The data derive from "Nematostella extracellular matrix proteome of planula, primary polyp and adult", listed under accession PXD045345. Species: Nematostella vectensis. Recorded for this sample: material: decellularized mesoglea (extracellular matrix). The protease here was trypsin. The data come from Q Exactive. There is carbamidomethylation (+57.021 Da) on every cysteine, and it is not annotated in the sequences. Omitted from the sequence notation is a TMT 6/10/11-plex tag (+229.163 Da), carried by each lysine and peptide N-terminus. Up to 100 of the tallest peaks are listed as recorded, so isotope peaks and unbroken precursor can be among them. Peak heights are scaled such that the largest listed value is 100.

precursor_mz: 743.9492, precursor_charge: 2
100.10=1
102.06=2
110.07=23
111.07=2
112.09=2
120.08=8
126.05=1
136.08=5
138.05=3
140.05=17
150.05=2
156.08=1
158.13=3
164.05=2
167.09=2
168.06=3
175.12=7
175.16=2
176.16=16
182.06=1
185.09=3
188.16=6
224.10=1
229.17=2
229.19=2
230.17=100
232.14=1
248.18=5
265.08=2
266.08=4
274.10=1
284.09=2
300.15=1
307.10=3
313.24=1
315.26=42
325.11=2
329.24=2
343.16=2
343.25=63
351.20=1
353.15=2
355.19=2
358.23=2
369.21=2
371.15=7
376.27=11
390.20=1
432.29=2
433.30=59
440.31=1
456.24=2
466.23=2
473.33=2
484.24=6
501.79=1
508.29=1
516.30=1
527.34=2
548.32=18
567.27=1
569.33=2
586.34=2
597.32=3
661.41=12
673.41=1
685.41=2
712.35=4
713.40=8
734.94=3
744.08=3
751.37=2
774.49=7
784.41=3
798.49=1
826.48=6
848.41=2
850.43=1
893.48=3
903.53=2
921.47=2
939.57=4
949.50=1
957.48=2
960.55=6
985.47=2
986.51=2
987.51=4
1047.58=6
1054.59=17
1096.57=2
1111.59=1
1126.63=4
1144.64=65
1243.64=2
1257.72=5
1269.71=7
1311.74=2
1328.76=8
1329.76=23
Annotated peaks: 102.06 immonium E, 185.09 int PS, 230.17 intact tag, 274.10 int SGE, 300.15 int GEL, 315.26 a1+, 343.25 b1+, 371.15 int PSGE, 376.27 y1+, 433.30 y2+, 440.31 b2+, 484.24 int PSGEL, 527.34 b3+, 548.32 y3+, 597.32 int PSGELI, 661.41 y4+, 685.41 a5+, 713.40 b5+, 734.94 parent-H2O++, 774.49 y5+, 798.49 a6+, 826.48 b6+, 903.53 y6+, 939.57 b7+, 960.55 y7+, 1047.58 y8+, 1054.59 b8+, 1126.63 y9-H2O+, 1144.64 y9+
Sequences that fit:
1. LPSGELIDGK (0.99)
Modified residues: only the fixed ones | Calculated monoisotopic mass: 1485.8808 Da | Cleavages seen: 9 of 9 | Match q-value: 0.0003 | Protein's organism: Nematostella vectensis | Precursor neutral mass: 1485.884 Da | Stretches of unproven order: none